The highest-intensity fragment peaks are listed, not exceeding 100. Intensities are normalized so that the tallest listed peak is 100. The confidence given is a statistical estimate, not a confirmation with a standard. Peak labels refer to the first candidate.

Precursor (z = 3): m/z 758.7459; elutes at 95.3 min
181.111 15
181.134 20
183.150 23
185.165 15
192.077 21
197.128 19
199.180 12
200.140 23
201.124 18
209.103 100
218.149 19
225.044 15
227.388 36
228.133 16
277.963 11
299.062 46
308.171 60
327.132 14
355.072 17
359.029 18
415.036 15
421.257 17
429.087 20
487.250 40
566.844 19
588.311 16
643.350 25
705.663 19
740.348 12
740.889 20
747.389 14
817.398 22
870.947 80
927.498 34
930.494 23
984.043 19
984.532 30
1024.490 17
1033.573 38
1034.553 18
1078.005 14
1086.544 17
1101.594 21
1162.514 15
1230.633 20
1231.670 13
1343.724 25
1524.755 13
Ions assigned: a2 at 181.111, y2-H2O at 200.140, y2-NH3 at 201.124, b2 at 209.103, y2 at 218.149, b3 at 308.171, b4 at 421.257, y12^2 at 740.889, y14^2 at 870.947, y15^2 at 927.498, y16^2 at 984.043, y17^2 at 1033.573, y9 at 1101.594, y10 at 1230.633, y11 at 1343.724
Candidates: {"AHVILPYHIELDRLQEEAK": 0.99}
Modifications: none; Calculated monoisotopic mass: 2273.2168 Da; Precursor error: -0.4 ppm; Intensity explained: 44%; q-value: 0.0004; From protein: Adenylosuccinate synthetase (purA, Q04N48); Position in protein: 102-120; Organism: Streptococcus pneumoniae

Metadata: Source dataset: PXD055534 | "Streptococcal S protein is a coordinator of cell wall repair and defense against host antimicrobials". The sample under study is from Streptococcus pneumoniae D39. Sample conditions: strain: D39; material: cell lysate; medium: C+Y medium; time: exponential phase (OD600 0.2); extract: GFP-Trap pull-down. The protein sample was treated with trypsin for digestion. Data acquired on Orbitrap Exploris 480.